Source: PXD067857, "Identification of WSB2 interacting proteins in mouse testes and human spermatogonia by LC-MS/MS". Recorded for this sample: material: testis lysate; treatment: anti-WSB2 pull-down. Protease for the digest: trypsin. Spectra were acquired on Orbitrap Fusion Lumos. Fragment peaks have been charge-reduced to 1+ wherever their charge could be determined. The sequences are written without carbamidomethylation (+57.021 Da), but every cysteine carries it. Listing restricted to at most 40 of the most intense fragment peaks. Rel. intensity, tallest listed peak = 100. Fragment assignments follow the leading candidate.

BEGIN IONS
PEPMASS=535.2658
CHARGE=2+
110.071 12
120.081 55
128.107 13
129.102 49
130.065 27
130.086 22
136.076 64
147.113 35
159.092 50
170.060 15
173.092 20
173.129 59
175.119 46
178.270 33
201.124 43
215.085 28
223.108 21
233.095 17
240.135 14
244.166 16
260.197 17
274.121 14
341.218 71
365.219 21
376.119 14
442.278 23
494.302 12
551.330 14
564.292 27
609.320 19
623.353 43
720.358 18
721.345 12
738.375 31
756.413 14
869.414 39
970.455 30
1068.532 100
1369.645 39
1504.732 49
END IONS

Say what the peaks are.
173.129 (a2+), 120.081 (immonium F), 129.102 (y1-H2O+), 201.124 (b2+), 869.414 (y7+), 147.113 (y1+), 738.375 (y6+), 970.455 (y8+), 130.086 (y1-NH3+), 609.320 (y5+), 720.358 (y6-H2O+), 376.119 (internal-MED), 494.302 (y4+), 721.345 (y6-NH3+)

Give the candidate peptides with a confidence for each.
VTMEDTFVK
Conf.: 99%

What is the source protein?
HEAT repeat-containing protein 1 (Heatr1, G3X9B1, Mus musculus), residues 272 to 280.

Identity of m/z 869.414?
m/z 869.414 represents y7+, namely the last 7 residues (MEDTFVK), charge 1+.